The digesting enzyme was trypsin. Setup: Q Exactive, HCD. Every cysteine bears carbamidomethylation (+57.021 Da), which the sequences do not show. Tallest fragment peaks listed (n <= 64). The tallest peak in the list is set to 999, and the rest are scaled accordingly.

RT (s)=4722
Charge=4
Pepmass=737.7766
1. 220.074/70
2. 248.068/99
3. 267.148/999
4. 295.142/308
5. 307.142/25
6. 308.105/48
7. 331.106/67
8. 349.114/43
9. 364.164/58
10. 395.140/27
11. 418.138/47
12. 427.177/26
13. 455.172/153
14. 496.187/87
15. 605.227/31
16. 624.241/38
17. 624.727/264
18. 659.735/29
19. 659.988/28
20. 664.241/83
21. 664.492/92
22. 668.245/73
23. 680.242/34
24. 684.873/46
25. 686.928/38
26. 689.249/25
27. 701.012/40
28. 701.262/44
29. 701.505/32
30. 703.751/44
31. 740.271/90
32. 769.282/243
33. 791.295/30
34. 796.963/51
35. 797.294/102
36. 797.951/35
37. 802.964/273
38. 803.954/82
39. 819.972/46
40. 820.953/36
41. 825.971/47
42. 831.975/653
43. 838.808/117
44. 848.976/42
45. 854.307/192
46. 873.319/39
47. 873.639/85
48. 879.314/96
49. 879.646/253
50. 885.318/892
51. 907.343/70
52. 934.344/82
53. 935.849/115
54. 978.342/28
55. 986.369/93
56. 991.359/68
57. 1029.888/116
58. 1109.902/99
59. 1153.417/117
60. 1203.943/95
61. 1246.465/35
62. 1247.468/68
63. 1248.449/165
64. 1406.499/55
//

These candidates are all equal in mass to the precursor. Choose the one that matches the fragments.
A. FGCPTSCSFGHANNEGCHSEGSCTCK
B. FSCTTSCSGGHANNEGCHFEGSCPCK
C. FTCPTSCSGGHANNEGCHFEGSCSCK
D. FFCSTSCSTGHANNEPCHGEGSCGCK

Best fit: D
b and y ions that find a matching peak: 2 for A, 6 for B, 3 for C and 30 for D.

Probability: 0.99
Peak assignments: a_2 (267.148), y_24³⁺ (885.318), y_23³⁺ (831.975), b_2 (295.142), y_22³⁺ (802.964), y_11²⁺ (624.727), y_21³⁺ (769.282), y_8 (854.307), y_11 (1248.449), b_3 (455.172), y_21²⁺ (1153.417), y_15²⁺ (838.808), y_19²⁺ (1029.888), y_17²⁺ (935.849), y_7 (797.294), int(CS) (248.068), y_20²⁺ (1109.902), y_22²⁺ (1203.943), y_18²⁺ (986.369), y_24⁴⁺ isotope (664.492), y_20³⁺ (740.271), y_9²⁺ (496.187), y_24⁴⁺ (664.241), y_25³⁺ (934.344), y_6 (668.245), y_16²⁺ (907.343), int(CS-CO) (220.074), y_9 (991.359), y_23²⁺ (1247.468), int(CST-H2O) (331.106), y_3 (364.164), int(FC) (308.105), y_25⁴⁺ isotope (701.262), int(CST) (349.114), y_25⁴⁺ (701.012), y_17³⁺ (624.241), y_19³⁺ (686.928), y_12-H2O²⁺ (680.242), y_16³⁺ (605.227), a_3 (427.177), y_2 (307.142), y_12²⁺ (689.249)